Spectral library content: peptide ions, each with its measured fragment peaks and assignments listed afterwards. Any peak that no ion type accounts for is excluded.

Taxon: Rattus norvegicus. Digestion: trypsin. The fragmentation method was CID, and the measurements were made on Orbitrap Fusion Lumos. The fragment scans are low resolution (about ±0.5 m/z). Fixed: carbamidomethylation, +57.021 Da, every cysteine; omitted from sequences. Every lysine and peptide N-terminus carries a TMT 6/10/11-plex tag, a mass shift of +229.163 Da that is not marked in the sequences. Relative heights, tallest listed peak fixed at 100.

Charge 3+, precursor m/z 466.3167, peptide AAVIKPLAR
```text
175.1 | 21.5 y1
301.2 | 9.5 b1
372.2 | 12.2 b2
407.4 | 6.1 y5(2+)
439.3 | 12.7 y4-17
456.4 | 20.7 y4
460.3 | 33.3 precursor-18(3+)
471.4 | 56.4 b3
513.3 | 11.2 y7(2+)
549.0 | 29.5 y8(2+)
576.5 | 55.3 b7(2+)
584.4 | 32.7 b4
612.0 | 100.0 b8(2+)
```
Confidence: firm

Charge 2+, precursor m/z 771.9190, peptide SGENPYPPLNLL
```text
503.2 | 4.3 b3
600.4 | 2.9 b4-17
617.2 | 6.4 b4
666.4 | 85.9 y6
667.5 | 3.5 y6 iso1
697.3 | 5.7 b5-17
763.1 | 23.3 precursor-18(2+)
877.5 | 100.0 b6
878.6 | 3.0 b6 iso1
926.5 | 10.4 y8
974.5 | 6.8 b7
1040.6 | 4.2 y9
1184.6 | 9.2 b9
1298.6 | 3.3 b10
```
Confidence: firm